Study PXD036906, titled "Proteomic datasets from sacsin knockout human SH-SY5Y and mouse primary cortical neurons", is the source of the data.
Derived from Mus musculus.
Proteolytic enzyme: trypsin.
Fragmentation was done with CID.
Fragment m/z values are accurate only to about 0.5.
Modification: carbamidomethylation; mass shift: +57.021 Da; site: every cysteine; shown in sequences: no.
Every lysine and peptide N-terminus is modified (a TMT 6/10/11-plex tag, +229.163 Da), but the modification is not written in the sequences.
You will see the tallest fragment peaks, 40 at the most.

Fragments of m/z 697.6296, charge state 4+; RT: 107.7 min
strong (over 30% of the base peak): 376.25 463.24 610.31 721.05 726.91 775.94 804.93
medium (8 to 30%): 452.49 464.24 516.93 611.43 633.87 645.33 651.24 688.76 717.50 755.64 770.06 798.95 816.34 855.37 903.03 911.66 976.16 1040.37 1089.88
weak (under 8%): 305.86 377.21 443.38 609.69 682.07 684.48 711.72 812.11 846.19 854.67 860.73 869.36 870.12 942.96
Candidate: LFVGGLSFDTNEQALEQVFSK
Reliability: 90%
Molecular formula: C122[13C]8H201N27[15N]2O38
Precursor mass error: -0.1 ppm
Bonds covered: 13 of 20
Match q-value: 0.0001
Protein: Cold-inducible RNA-binding protein (Cirbp, P60824)
Location: 8-28
Precursor neutral mass: 2786.489 Da
Order taken from the database: L1-L6, N11-E12, Q13-A14
Assignments: 376.25 y1 +K; 463.24 y2 +S; 610.31 y3 +F; 305.86 y3++; 812.11 y12++; 869.36 y13++ +D; 942.96 y14++ +F; 816.34 b6; 452.49 b7++ +S; 633.87 b10++ +FDT; 755.64 b12++ +NE; 855.37 b14++ +QA; 911.66 b15++ +L; 976.16 b16++ +E; 1040.37 b17++ +Q; 1089.88 b18++ +V; 682.07 b11-H2O++; 377.21 y1 M+1; 464.24 y2 M+1; 611.43 y3 M+1